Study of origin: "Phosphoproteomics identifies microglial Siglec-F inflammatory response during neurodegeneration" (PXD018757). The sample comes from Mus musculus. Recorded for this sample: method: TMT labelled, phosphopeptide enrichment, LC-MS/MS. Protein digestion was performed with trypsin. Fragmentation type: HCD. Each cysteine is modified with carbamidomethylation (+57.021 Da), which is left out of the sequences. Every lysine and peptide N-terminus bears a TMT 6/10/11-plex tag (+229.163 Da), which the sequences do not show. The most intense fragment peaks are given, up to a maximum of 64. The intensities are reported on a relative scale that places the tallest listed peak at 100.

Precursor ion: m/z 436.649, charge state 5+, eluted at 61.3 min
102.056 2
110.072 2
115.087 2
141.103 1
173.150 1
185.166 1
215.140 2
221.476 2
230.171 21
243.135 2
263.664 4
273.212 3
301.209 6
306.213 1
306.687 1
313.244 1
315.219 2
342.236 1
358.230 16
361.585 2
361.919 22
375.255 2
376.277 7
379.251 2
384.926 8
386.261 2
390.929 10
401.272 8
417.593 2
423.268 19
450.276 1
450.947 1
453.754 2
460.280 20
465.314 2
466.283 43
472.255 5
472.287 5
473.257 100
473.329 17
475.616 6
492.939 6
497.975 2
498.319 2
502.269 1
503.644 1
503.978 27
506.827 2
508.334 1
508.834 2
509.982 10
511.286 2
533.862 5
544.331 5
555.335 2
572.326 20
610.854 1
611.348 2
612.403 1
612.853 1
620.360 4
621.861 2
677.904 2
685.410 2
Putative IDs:
1. AGDVLEDS(ph)PKRPK | confident
Calculated mass: 2178.2018 Da
Intensity explained: 51%
Source protein: Hepatoma-derived growth factor (Hdgf, P51859)
Residues: 158-170
Species: Mus musculus
Order taken from the database: E6-S8, P9-K10
Fragment assignments: 376.277 (y1), 473.329 (y2), 315.219 (y3++), 361.919 (y5+++), 301.209 (b1), 358.230 (b2), 473.257 (b3), 572.326 (b4), 685.410 (b5), 612.403 (y3-NH3), 533.862 (y5-NH3++), 273.212 (a1), 544.331 (a4), 215.140 (LE-CO internal), 243.135 (LE internal), 102.056 (immonium E), 230.171 (cleaved tag)